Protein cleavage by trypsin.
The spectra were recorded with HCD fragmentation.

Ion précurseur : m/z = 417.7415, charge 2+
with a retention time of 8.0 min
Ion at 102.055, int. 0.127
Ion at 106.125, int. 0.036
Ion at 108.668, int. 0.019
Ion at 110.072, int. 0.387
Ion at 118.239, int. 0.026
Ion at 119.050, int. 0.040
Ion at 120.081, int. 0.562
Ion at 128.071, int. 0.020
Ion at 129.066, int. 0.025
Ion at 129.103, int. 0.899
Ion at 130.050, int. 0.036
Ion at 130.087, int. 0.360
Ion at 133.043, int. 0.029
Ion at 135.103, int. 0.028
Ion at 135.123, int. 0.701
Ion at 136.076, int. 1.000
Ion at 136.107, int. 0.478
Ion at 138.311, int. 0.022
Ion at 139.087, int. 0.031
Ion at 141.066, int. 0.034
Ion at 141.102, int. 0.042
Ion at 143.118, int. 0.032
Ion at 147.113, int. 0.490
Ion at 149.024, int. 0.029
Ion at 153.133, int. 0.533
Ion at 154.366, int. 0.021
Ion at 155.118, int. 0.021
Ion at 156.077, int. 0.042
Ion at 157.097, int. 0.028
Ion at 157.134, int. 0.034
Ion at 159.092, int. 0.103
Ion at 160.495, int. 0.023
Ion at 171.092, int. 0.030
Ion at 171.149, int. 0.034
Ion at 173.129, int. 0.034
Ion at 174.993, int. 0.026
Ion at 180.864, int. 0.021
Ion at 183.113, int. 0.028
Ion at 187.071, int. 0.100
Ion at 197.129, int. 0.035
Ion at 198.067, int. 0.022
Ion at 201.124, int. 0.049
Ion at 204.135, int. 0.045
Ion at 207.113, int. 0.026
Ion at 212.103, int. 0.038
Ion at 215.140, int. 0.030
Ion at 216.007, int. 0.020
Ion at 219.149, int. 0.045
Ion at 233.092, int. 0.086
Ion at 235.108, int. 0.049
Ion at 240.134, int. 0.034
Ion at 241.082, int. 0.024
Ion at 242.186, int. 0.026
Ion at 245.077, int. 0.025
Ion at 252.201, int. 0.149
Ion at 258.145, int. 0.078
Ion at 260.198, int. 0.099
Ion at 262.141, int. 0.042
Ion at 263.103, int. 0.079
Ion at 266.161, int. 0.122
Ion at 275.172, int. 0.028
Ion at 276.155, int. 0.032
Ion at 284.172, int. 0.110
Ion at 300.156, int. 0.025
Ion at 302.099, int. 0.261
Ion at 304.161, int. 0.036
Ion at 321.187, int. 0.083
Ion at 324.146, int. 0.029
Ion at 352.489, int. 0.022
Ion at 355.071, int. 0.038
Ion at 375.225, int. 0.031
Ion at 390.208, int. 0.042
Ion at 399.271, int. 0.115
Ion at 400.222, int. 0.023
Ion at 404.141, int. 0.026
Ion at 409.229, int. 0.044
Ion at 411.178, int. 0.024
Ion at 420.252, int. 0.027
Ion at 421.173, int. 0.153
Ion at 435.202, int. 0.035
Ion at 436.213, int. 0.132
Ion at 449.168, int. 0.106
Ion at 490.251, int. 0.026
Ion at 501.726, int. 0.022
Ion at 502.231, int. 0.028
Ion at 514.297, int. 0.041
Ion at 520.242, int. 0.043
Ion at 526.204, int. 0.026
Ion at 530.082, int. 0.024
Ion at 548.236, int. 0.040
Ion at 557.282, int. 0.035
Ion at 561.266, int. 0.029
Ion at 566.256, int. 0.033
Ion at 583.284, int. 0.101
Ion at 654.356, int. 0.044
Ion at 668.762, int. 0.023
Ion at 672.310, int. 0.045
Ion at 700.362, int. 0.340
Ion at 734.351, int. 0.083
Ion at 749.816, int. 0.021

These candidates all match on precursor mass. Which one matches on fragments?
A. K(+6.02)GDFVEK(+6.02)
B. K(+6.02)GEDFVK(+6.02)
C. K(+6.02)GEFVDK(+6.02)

K(+6.02)GEDFVK(+6.02), choice B. b and y ion matches: 2 for A, 8 for B and 4 for C.

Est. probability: 0.99
Peak annotations:
102.055  immonium E
120.081  immonium F
135.123  y1-H2O
136.107  y1-NH3
153.133  y1
252.201  y2
302.099  internal-GED
304.161  b3-NH3
321.187  b3
399.271  y3
409.229  precursor-NH3^2
436.213  b4
449.168  internal-GEDF
514.297  y4
566.256  b5-NH3
583.284  b5
700.362  y6